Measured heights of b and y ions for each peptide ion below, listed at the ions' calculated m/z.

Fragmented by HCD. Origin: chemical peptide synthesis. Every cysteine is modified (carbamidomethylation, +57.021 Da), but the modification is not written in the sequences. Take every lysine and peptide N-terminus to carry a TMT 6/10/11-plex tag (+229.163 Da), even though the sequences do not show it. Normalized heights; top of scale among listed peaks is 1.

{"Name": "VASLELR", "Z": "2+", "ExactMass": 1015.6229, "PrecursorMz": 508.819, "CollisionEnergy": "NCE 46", "mz": [175.12,288.20,329.24,400.28,417.25,487.31,530.33,600.39,617.36,688.40,729.43], "rel_int": [1.000,0.820,0.350,0.350,0.040,0.950,0.040,0.320,0.060,0.150,0.260], "annotation": ["y1","y2","b1","b2","y3","b3","y4","b4","y5","y6","b5"]}

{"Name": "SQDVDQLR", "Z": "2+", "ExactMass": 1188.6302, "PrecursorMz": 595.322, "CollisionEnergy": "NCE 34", "mz": [175.12,288.20,317.20,416.26,445.26,531.29,560.29,630.36,659.36,745.38,774.38,873.44,902.44,1015.53], "rel_int": [0.380,0.040,0.090,1.000,0.060,0.030,0.700,0.580,0.180,0.050,0.830,0.050,0.250,0.130], "annotation": ["y1","y2","b1","y3","b2","y4","b3","y5","b4","y6","b5","y7","b6","b7"]}

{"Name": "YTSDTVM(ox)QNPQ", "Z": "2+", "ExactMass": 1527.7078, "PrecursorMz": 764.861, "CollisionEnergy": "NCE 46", "mz": [147.08,244.13,393.23,494.28,581.31,696.34,797.39,896.46], "rel_int": [0.410,0.650,0.240,0.100,0.110,1.000,0.480,0.160], "annotation": ["y1","y2","b1","b2","b3","b4","b5","b6"]}

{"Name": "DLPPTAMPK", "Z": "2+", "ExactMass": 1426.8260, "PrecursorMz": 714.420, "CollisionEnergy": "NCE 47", "mz": [345.20,376.28,458.28,473.33,555.33,604.37,675.41,753.43,776.45,824.47,873.51], "rel_int": [1.000,0.130,0.170,0.460,0.050,0.040,0.020,0.020,0.020,0.010,0.020], "annotation": ["b1","y1","b2","y2","b3","y3","y4","b5","y5","b6","y6"]}

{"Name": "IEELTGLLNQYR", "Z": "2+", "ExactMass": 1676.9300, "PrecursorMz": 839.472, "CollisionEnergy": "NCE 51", "mz": [175.12,338.18,343.25,466.24,472.30,580.28,601.34,693.37,714.42,815.47,863.47,872.49,985.58,1077.61], "rel_int": [0.640,0.160,0.570,0.080,0.770,0.050,1.000,0.030,0.270,0.130,0.030,0.260,0.030,0.010], "annotation": ["y1","y2","b1","y3","b2","y4","b3","y5","b4","b5","y7","b6","b7","y9"]}

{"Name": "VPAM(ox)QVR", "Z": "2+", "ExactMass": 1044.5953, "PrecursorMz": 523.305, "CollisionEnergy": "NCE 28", "mz": [175.12,274.19,329.24,359.19,402.25,426.29,497.33,620.32,644.36,717.37,772.42,871.49], "rel_int": [0.280,0.020,1.000,0.040,0.030,0.010,0.100,0.010,0.080,0.670,0.120,0.080], "annotation": ["y1","y2","b1","y6 2+","y3","b2","b3","y5","b4","y6","b5","b6"]}

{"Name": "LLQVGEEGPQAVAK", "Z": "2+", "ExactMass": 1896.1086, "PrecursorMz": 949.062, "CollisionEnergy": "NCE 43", "mz": [343.25,376.28,447.31,456.34,546.38,584.40,617.42,683.47,740.49,745.48,842.53,869.53,899.55,998.57,1028.59,1055.59,1214.66,1280.70], "rel_int": [1.000,0.360,0.410,0.630,0.140,0.630,0.110,0.140,0.090,0.010,0.070,0.100,0.050,0.060,0.020,0.060,0.020,0.020], "annotation": ["b1","y1","y2","b2","y3","b3","y4","b4","b5","y5","y6","b6","y7","b7","y8","b8","y10","b10"]}

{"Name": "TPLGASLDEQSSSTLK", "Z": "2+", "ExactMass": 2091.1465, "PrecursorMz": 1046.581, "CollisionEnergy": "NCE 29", "mz": [331.22,376.28,489.36,541.35,590.41,598.38,669.41,677.44,756.45,764.47,851.50,869.53,881.48,979.56,984.56,1108.60,1113.60,1223.63,1241.66,1336.72,1415.72,1423.75,1494.78,1551.81,1716.89,1761.94], "rel_int": [0.810,0.410,0.090,0.160,0.100,0.100,0.200,0.100,0.090,0.100,0.200,0.100,1.000,0.160,0.460,0.400,0.130,0.150,0.080,0.090,0.030,0.220,0.090,0.160,0.100,0.550], "annotation": ["b1","y1","y2","b3","y3","b4","b5","y4","b6","y5","y6","b7","y15 2+","y7","b8","y8","b9","y9","b10","y10","b12","y11","y12","y13","b15","y15"]}

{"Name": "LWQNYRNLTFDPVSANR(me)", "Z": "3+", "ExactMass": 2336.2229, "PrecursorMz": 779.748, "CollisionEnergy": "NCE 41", "mz": [189.13,329.19,343.25,374.21,461.25,529.33,545.80,560.32,602.82,657.37,659.37,709.89,771.44,772.39,783.42,840.94,919.46,934.50,1020.51], "rel_int": [0.290,0.030,0.270,0.030,0.060,0.120,0.050,0.040,0.040,1.000,0.100,0.070,0.140,0.050,0.030,0.400,0.040,0.030,0.050], "annotation": ["y1","y6 2+","b1","y3","y4","b2","b6 2+","y5","b7 2+","y6","b8 2+","b9 2+","b4","y7","b10 2+","b11 2+","y8","b5","y9"]}

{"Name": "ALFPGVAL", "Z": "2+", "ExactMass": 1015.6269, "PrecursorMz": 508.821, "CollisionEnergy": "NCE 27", "mz": [132.10,203.14,302.21,414.29,456.28,561.36,715.43,716.43,814.50,885.54], "rel_int": [0.140,0.480,0.010,0.060,0.080,0.410,1.000,0.290,0.620,0.130], "annotation": ["y1","y2","y3","b2","y5","b3","b5","y7","b6","b7"]}

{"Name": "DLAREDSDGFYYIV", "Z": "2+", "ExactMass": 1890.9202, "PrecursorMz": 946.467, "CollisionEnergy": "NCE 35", "mz": [231.17,345.20,458.28,508.76,529.32,566.28,594.79,668.32,685.42,749.85,831.39,887.93,929.49,1131.55,1188.57,1335.64,1498.70,1547.74,1661.76], "rel_int": [0.100,0.090,0.030,0.030,0.040,0.610,0.170,0.520,0.020,1.000,0.560,0.100,0.080,0.110,0.040,0.130,0.100,0.020,0.030], "annotation": ["y2","b1","b2","b7 2+","b3","b8 2+","b9 2+","b10 2+","b4","b11 2+","b12 2+","b13 2+","b6","b8","b9","b10","b11","y13","b12"]}

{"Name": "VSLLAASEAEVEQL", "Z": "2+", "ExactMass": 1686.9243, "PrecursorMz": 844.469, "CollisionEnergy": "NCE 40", "mz": [132.10,260.16,329.24,416.27,529.35,642.44,713.48,784.51,871.55,1000.59,1071.62,1200.67,1299.74], "rel_int": [0.110,0.070,0.220,0.290,0.580,1.000,0.940,0.590,0.240,0.210,0.170,0.160,0.010], "annotation": ["y1","y2","b1","b2","b3","b4","b5","b6","b7","b8","b9","b10","b11"]}